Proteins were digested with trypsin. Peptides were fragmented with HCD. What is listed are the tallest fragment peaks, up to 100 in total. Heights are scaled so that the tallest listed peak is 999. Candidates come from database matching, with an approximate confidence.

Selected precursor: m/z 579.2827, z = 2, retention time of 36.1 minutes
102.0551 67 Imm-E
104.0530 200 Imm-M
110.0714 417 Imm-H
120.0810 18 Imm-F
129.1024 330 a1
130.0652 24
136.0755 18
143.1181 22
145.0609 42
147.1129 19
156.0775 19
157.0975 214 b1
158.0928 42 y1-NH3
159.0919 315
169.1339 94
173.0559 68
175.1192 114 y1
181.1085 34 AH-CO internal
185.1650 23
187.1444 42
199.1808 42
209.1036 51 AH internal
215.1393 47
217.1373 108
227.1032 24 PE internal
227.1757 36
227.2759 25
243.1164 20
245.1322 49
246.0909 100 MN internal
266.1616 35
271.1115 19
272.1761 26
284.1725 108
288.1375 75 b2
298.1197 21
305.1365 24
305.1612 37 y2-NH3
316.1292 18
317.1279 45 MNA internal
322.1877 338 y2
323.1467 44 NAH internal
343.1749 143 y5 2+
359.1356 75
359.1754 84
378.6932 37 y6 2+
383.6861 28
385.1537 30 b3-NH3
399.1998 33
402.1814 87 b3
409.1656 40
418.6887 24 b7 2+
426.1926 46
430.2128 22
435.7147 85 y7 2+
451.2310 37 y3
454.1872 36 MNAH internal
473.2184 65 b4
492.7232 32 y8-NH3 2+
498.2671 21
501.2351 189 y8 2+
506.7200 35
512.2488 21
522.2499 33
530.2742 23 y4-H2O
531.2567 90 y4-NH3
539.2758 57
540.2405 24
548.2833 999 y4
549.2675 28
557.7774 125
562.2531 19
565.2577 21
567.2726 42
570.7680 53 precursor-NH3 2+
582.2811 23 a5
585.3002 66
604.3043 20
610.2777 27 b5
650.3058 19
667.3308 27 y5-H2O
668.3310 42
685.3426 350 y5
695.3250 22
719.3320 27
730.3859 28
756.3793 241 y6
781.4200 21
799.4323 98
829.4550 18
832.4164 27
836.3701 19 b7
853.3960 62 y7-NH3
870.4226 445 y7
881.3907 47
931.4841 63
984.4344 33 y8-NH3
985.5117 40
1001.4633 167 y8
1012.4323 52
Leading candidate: (carb)-LMNAHPEFR [fairly confident]
Mods: carbamylation on the N-terminus
Theoretical neutral mass: 1156.5448 Da
Explained intensity: 68%
Bond coverage: 8 of 8
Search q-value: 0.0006
Neutral mass: 1156.551 Da
Order not fixed by the main ion series: none